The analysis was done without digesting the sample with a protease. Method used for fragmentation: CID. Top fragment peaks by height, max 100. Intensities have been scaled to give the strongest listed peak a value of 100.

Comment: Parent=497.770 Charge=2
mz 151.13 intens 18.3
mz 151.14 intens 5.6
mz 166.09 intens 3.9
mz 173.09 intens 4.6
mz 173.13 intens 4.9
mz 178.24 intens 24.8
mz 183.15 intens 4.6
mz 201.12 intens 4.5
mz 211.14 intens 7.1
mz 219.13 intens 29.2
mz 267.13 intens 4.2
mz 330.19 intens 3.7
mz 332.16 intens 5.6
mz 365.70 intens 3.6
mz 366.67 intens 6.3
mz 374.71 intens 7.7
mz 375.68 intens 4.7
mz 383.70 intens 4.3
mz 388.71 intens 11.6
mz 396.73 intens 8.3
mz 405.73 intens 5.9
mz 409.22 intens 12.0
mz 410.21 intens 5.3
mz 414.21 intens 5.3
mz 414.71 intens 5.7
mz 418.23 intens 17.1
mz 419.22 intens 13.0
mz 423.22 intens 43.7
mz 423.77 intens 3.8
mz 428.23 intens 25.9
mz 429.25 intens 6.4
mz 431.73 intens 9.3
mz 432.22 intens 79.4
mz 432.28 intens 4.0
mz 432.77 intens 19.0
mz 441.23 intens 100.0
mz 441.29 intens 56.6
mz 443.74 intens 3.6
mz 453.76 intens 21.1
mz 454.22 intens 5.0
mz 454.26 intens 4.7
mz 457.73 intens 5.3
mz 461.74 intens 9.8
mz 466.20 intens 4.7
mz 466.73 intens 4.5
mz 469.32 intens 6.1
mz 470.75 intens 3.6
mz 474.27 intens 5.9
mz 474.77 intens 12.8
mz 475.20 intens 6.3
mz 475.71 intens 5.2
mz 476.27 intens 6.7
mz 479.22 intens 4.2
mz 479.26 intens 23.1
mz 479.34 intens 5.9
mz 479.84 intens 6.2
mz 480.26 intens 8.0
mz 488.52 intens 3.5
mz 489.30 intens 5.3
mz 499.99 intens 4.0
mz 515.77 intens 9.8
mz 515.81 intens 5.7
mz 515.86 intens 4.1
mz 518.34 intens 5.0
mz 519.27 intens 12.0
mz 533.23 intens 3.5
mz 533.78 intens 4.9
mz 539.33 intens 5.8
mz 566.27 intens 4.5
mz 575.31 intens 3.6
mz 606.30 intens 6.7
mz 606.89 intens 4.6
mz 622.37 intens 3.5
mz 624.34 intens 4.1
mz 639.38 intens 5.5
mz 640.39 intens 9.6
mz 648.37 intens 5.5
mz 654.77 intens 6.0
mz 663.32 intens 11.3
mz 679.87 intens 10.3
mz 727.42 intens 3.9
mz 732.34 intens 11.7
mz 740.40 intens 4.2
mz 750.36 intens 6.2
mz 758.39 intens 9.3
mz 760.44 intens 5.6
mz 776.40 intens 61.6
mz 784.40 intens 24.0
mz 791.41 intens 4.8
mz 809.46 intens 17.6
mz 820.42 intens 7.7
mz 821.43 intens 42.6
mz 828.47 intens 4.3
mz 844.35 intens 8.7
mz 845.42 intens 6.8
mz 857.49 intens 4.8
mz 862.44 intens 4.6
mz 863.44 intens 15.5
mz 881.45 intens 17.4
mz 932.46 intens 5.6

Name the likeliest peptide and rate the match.
LPNGHSGLSL, 99%

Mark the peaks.
219.13 = y2; 476.27 = y5; 784.40 = y8; 881.45 = y9; 441.23 = y9(2+); 211.14 = b2; 519.27 = b5; 606.30 = b6; 663.32 = b7; 332.16 = b7(2+); 776.40 = b8; 388.71 = b8(2+); 863.44 = b9; 432.22 = b9(2+); 201.12 = y2-H2O; 383.70 = y8-H2O(2+); 758.39 = b8-H2O; 845.42 = b9-H2O; 423.22 = b9-H2O(2+); 183.15 = a2

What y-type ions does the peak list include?
y2, y5, y8 and y9.